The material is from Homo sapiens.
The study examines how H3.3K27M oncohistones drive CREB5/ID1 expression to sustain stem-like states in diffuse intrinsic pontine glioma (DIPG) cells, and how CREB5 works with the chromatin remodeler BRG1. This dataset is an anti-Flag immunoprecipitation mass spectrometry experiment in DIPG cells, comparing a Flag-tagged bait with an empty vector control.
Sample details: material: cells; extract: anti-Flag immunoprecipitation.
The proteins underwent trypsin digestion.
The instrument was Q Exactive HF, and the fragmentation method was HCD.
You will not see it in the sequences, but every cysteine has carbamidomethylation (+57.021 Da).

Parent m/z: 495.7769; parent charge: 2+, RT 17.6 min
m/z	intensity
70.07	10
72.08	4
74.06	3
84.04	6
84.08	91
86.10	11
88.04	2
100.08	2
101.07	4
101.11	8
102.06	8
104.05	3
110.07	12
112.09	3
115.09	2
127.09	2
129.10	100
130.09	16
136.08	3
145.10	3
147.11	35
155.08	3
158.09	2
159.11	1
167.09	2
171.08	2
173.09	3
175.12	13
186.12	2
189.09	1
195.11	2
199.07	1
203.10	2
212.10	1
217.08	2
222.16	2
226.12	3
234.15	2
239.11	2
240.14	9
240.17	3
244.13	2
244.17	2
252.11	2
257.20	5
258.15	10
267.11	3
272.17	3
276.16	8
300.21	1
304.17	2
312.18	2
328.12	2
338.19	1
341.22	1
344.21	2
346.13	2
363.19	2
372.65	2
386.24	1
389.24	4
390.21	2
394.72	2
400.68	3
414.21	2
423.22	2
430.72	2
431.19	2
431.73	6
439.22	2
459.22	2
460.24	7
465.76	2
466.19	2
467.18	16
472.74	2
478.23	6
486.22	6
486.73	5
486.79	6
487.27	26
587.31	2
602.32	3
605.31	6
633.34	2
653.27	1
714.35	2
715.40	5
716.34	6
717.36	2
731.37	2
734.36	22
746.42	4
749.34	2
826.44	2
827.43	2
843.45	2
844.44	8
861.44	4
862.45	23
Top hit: KKESEIEK
Confidence: almost certain
PTMs: none
Molecular formula: C42H75N11O16
Calculated mass: 989.5393 Da
Intensity explained: 65%
Bonds covered: 6 of 7
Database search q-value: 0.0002
Organism: Homo sapiens
Measured neutral mass: 989.539 Da
Order not shown by the fragments: S4-E5
What each peak is:
84.04: immonium E-H2O
84.08: immonium K-NH3
86.10: immonium L/I
101.11: a1
102.06: immonium E
129.10: y1-H2O
130.09: y1-NH3
147.11: y1
240.17: b2-NH3
257.20: b2
258.15: y2-H2O
276.16: y2
386.24: b3
389.24: y3
414.21: b7-NH3^2+
423.22: y7-NH3^2+
431.73: y7^2+
487.27: precursor-NH3^2+
587.31: y5-H2O
602.32: b5
605.31: y5
715.40: b6
716.34: y6-H2O
734.36: y6
826.44: b7-H2O
844.44: b7
862.45: y7